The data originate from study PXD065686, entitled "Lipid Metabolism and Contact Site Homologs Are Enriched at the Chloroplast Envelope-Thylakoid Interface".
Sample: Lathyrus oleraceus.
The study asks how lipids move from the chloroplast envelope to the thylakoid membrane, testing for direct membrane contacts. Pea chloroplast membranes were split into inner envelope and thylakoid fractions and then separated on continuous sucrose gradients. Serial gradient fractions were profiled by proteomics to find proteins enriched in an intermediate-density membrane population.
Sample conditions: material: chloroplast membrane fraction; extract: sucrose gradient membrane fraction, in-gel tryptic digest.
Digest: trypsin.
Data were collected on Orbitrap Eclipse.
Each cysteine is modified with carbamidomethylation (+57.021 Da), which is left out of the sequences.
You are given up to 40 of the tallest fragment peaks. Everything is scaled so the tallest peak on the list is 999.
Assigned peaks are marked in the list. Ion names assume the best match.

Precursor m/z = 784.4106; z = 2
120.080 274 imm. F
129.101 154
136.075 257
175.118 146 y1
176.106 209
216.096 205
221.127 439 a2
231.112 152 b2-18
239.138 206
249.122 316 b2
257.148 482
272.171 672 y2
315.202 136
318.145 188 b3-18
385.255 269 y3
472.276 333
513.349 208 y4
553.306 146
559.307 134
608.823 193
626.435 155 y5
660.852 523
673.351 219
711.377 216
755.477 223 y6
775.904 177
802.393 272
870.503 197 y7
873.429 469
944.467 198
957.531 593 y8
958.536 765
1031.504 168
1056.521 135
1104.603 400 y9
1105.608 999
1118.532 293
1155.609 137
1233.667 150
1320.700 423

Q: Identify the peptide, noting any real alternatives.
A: FTSQFSDEIKIPR 99%

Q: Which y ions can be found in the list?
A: y1, y2, y3, y4, y5, y6, y7, y8 and y9.

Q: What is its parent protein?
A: Chalcone isomerase domain-containing protein (KIW84_032202, A0A9D4XV48, Pisum sativum), residues 206 to 218.

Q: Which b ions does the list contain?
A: b2.